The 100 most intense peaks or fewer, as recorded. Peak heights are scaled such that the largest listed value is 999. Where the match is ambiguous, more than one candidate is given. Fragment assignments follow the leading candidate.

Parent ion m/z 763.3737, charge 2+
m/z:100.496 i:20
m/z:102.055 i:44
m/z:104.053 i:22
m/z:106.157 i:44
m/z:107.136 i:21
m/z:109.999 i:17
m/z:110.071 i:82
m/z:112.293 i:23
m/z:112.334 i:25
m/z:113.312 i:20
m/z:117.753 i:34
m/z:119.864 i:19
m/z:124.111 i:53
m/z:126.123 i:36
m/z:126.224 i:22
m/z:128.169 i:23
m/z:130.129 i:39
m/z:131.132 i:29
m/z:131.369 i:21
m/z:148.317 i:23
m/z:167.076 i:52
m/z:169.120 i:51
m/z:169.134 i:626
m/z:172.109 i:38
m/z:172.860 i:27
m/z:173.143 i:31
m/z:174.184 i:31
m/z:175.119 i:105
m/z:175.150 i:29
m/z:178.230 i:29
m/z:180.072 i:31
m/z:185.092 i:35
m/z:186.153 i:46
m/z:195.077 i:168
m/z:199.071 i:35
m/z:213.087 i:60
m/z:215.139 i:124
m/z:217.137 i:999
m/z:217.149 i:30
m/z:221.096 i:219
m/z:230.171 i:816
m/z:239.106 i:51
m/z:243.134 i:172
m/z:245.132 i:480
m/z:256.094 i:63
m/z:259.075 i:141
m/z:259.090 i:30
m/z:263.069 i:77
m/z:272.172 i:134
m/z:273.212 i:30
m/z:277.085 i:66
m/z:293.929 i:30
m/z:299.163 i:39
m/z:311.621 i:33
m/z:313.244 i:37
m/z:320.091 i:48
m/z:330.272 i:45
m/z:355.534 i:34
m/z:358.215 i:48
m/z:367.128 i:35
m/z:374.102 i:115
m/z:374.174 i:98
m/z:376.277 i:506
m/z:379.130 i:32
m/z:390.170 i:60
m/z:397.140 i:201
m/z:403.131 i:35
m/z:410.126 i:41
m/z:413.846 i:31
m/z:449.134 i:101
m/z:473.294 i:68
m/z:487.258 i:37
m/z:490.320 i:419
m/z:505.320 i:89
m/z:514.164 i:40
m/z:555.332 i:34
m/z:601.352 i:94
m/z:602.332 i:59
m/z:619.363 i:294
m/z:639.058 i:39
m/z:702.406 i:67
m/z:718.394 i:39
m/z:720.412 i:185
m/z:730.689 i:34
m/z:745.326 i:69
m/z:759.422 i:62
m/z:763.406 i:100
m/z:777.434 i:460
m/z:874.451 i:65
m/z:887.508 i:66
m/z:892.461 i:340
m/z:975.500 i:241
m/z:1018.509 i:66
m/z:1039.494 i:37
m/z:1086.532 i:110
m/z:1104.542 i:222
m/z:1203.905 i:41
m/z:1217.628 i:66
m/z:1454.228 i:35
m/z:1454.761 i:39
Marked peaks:
102.055: imm(E)
104.053: imm(M)
126.123: reporter
130.129: reporter
131.132: reporter
215.139: internal-IE-CO
217.137: a2
230.171: cleaved tag
243.134: internal-IE
245.132: b2
259.075: internal-EM(+15.99)-H2O
263.069: internal-M(+15.99)D
277.085: internal-EM(+15.99)
320.091: internal-M(+15.99)DG
358.215: b3
374.174: internal-MIE
376.277: y1
390.170: internal-IEM(+15.99)
449.134: internal-EM(+15.99)DG
473.294: y2-NH3
487.258: b4
490.320: y2
601.352: y3-H2O
602.332: y3-NH3
619.363: y3
702.406: y4-H2O
720.412: y4
759.422: y5-H2O
777.434: y5
874.451: y6-H2O
892.461: y6
975.500: y7-CH4SO
1039.494: y7
1104.542: y8-CH4SO
1217.628: y9-CH4SO
Suggested sequence: LMIEM(+15.99)DGTENK(+229.16), 99%
Modified residues: oxidation on M5 and a TMT 6/10/11-plex tag on K11
Molecular formula: C60[13C]4H109N14[15N]O23S2
Theoretical neutral mass: 1524.7367 Da
Intensity explained: 63%
Cleavages seen: 9 of 10
Organism: Homo sapiens
Order taken from the database: L1-M2

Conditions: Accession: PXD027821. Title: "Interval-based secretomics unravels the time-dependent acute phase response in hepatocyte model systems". The origin of the sample is Homo sapiens. Proteins were subjected to digestion with trypsin. Instrument = Q Exactive.